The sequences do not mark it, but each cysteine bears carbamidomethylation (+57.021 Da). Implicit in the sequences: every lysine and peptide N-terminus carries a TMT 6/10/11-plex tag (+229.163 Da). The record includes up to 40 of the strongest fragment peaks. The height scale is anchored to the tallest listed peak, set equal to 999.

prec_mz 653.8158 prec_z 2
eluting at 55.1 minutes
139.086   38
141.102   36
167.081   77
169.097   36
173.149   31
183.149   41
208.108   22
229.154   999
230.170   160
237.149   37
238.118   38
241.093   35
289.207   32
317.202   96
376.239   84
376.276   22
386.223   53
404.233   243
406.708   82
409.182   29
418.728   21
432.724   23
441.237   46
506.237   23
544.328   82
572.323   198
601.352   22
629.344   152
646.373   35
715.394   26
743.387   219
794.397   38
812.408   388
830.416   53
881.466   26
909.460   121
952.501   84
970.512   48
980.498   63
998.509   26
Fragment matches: 229.15 is y2, 317.20 is b1, 404.23 is b2, 572.32 is b4, 629.34 is b5, 743.39 is b6, 386.22 is b2-H2O, 812.41 is b7-H3PO4, 909.46 is b8-H3PO4, 980.50 is b9-H3PO4, 289.21 is a1, 376.24 is a2, 544.33 is a4, 601.35 is a5, 715.39 is a6, 141.10 is internal PA-CO, 169.10 is internal PA, 230.17 is intact tag
Candidate: SSPAGNS[Phospho]PAPL
Estimated probability: 99%
Close rivals: none in contention
Monoisotopic mass: 1305.6169 Da
Error: +0.1 ppm
Intensity explained: 77%
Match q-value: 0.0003
Order not fixed by the main ion series: P3-A4, S7-A9, P10-L11

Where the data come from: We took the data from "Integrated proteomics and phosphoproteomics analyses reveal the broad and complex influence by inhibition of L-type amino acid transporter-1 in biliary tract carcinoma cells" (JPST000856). The sample derives from Homo sapiens. Proteins were subjected to digestion with trypsin. Data were collected on Q Exactive.